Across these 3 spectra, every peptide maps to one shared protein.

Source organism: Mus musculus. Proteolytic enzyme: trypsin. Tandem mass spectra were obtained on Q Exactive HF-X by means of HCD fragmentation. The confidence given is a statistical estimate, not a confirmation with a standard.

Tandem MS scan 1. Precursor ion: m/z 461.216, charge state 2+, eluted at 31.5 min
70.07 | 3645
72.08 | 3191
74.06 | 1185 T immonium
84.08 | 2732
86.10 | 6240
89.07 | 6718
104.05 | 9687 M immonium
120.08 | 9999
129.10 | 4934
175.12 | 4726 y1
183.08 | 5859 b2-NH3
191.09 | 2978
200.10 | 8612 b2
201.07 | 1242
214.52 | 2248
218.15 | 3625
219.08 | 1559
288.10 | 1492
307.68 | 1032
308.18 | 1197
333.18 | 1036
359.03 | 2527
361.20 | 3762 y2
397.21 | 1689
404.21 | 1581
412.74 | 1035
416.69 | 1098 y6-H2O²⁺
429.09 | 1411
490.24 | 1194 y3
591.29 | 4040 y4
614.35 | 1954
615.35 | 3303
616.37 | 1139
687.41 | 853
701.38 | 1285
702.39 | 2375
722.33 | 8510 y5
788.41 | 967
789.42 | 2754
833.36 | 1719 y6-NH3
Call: AQMTEWR
Estimated probability: 99%
Competing matches: none in contention
Looks chimeric with: MSSPLADAK/2 at m/z 460.23, with y2 (218.15), b2 (219.08), y3 (333.18), y4 (404.21), y6 (614.35), y7 (701.38), y8 (788.41)

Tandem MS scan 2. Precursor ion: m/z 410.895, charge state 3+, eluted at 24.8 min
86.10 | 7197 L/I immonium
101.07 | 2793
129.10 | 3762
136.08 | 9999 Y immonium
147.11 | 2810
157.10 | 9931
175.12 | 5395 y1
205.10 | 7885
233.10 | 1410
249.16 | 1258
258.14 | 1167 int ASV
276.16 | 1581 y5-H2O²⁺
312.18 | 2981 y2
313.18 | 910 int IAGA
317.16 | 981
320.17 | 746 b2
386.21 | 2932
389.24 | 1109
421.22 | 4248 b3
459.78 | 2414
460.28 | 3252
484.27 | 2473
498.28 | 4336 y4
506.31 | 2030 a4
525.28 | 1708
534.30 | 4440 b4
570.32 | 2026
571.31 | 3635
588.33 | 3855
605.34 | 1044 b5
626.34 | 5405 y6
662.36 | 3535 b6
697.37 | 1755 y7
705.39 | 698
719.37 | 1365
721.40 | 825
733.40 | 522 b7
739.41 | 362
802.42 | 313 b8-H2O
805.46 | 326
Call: RYTIAGASVHR
Estimated probability: 99%
Competing matches: none in contention
Looks chimeric with: TMQALEK/2 at m/z 410.72, with y1 (147.11), b2 (233.10), y3 (389.24), y4 (460.28), y5 (588.33), y6 (719.37)

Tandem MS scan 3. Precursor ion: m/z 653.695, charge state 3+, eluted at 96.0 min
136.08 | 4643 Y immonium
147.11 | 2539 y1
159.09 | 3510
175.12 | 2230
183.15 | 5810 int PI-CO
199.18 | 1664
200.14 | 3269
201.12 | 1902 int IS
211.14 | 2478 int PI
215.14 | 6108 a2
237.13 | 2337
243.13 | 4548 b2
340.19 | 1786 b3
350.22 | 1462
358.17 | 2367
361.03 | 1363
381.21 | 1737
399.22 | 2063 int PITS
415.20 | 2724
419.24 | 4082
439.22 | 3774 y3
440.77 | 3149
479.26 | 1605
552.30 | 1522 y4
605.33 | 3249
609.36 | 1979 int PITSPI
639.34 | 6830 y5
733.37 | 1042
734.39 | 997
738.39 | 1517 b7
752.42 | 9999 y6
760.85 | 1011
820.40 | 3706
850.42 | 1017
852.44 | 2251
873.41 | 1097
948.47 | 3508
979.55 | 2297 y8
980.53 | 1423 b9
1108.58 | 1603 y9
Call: IEPITSPIENIISIYEK
Estimated probability: 99%
Competing matches: none in contention

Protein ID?
Cytoskeleton-associated protein 2 (Ckap2, Q3V1H1).

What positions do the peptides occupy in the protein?
RYTIAGASVHR (335-345), AQMTEWR (358-364), IEPITSPIENIISIYEK (459-475).

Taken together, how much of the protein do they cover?
Covered residues: 35/664 (5%).